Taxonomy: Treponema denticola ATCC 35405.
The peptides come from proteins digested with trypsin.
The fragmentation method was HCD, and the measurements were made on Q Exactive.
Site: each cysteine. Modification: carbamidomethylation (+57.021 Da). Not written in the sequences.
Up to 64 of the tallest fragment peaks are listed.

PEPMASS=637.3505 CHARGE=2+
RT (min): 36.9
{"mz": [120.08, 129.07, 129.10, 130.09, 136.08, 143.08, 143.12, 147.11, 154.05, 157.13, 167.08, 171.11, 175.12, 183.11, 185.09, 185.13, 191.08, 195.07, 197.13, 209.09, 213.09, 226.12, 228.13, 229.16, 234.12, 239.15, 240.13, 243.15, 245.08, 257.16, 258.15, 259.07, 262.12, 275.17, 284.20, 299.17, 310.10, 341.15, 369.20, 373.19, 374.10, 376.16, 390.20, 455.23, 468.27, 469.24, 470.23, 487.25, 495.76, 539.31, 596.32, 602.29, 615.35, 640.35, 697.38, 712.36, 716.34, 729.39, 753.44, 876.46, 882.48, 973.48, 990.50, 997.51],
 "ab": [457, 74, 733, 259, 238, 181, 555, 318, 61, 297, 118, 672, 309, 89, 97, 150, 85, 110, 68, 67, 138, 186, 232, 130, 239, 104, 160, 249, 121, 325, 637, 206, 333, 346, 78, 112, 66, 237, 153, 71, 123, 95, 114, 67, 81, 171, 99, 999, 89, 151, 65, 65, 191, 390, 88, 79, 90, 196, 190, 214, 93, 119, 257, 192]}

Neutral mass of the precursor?
1272.686 Da, obtained as 2 × (m/z − 1.00728).

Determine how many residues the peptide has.
A total of 11 residues.

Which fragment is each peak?
147.11 y1 +K; 275.17 y2 +Q; 390.20 y3 +D; 487.25 y4 +P; 615.35 y5 +K; 729.39 y6 +N; 876.46 y7 +F; 990.50 y8 +N; 495.76 y8(2+); 171.11 b2 +VA; 284.20 b3 +I; 129.10 y1-H2O; 130.09 y1-NH3; 257.16 y2-H2O; 258.15 y2-NH3; 469.24 y4-H2O; 470.23 y4-NH3; 299.17 y5-H2O(2+); 712.36 y6-NH3; 973.48 y8-NH3; 143.12 a2; 157.13 internal AI-CO; 185.09 internal PD-CO; 185.13 internal AI; 213.09 internal PD; 228.13 internal IN; 234.12 internal NF-CO; 243.15 internal NK; 262.12 internal NF; 341.15 internal PDQ; 376.16 internal NFN; 120.08 F immonium

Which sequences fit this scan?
{"VAINFNKPDQK": "secure, 99%"}

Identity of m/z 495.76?
That peak, m/z 495.76, is y8(2+): the last 8 residues (NFNKPDQK), charge 2+.

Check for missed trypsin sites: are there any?
It has none.

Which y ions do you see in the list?
y1, y2, y3, y4, y5, y6, y7 and y8.

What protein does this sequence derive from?
Carbamate kinase (arcC, Q73JT3), residues 235 to 245.